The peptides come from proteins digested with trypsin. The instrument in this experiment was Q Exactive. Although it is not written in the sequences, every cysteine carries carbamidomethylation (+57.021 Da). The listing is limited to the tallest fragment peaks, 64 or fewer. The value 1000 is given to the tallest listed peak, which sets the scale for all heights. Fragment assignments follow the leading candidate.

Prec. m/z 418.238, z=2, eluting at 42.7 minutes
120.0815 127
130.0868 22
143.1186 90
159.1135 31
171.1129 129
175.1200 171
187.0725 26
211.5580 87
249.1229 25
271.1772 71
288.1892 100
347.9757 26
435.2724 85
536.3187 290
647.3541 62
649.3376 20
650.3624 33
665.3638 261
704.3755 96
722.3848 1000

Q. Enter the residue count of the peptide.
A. 7 residues in total.

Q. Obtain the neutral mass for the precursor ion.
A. In daltons, 834.461, from (m/z − 1.00728) × 2.

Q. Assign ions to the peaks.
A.
175.1200 y1
435.2724 y3
536.3187 y4
665.3638 y5
722.3848 y6
171.1129 b2
271.1772 y2-NH3
647.3541 y5-H2O
704.3755 y6-H2O
143.1186 a2
187.0725 int(GE)
249.1229 int(TF)
120.0815 immonium F

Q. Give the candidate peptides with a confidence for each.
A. LGETFLR (99%)

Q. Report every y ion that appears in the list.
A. y1, y3, y4, y5 and y6.